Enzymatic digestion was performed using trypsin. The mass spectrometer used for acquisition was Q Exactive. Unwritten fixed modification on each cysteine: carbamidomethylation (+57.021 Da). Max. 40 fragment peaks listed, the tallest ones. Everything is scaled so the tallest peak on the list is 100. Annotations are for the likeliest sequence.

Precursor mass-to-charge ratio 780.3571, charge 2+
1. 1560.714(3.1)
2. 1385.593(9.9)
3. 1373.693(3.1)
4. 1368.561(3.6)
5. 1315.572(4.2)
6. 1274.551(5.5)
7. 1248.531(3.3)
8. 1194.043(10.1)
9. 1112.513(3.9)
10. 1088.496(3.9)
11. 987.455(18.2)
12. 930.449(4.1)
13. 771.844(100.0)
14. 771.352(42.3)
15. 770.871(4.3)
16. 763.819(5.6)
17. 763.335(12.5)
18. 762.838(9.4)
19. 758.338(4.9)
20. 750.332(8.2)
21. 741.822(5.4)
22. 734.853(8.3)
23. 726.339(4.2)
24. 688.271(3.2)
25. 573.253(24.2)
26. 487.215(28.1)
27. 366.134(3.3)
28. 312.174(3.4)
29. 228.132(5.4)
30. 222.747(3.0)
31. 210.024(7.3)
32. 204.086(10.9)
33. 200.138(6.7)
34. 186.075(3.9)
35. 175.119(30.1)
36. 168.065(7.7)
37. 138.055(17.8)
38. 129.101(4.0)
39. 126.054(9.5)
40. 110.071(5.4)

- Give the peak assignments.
  175.119 y(1)+ +R; 312.174 y(2)+ +H; 573.253 y(4)+ +TC; 688.271 y(5)+ +D; 487.215 y(7)++ +RE; 228.132 b(2)+ +QV; 987.455 b(8)+; 1088.496 b(9)+ +T; 1248.531 b(10)+ +C; 1385.593 b(11)+ +H; 1368.561 b(11)-NH3+; 200.138 a(2)+; 771.352 parent-H2O++; 771.844 parent-NH3++; 110.071 imm. H

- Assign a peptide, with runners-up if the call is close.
  QVLMDREDTCHR, near certain, 99%